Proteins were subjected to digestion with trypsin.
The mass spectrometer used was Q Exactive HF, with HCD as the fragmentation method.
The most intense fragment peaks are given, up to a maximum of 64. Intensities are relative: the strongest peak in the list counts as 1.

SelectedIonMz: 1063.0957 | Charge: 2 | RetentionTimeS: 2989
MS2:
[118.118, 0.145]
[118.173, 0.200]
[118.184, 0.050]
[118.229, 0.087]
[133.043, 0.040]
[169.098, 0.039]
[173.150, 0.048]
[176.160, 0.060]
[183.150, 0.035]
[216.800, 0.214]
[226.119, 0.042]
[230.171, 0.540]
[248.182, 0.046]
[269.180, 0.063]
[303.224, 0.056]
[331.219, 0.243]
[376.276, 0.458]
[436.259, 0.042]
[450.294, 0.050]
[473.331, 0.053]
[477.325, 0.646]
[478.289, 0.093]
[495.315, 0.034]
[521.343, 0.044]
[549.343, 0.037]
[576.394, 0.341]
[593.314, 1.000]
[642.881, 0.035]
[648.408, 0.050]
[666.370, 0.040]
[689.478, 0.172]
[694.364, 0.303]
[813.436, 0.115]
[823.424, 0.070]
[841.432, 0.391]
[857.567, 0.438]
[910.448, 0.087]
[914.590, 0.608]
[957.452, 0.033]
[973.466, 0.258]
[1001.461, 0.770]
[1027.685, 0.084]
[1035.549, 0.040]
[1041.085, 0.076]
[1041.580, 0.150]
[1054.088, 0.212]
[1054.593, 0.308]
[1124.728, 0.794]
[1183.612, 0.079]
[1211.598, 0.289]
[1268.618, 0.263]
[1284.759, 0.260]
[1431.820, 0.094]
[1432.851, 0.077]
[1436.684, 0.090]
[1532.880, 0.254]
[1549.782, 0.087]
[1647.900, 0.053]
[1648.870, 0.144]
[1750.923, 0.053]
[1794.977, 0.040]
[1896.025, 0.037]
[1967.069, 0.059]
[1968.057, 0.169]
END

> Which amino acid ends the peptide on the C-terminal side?
Lysine (K)

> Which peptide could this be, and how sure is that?
(+229.16)-TFDTFC(+57.02)PLGPALVTK(+229.16) (firm)

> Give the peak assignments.
C(cam) immonium at 133.043, int PA at 169.098, int GPA at 226.119, cleaved tag at 230.171, a1 at 303.224, b1 at 331.219, y1 at 376.276, int PLGPA at 436.259, a2 at 450.294, y2 at 477.325, b2 at 478.289, int PLGPAL at 549.343, y3 at 576.394, b3 at 593.314, y10(2+) at 642.881, a4 at 666.370, y4 at 689.478, b4 at 694.364, a5 at 813.436, b5-H2O at 823.424, b5 at 841.432, y6 at 857.567, y7 at 914.590, a6 at 973.466, b6 at 1001.461, y8 at 1027.685, precursor-H2O(2+) at 1054.088, precursor-NH3(2+) at 1054.593, y9 at 1124.728, a8 at 1183.612, b8 at 1211.598, b9 at 1268.618, y10 at 1284.759, y11 at 1431.820, y12 at 1532.880, b12 at 1549.782, y13 at 1647.900, b13 at 1648.870, y14 at 1794.977

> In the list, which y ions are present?
y1, y2, y3, y4, y6, y7, y8, y9, y10, y11, y12, y13 and y14.

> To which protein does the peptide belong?
Oxaloacetate tautomerase Fahd2a, mitochondrial (Fahd2a, B2RYW9), residues 209 to 223.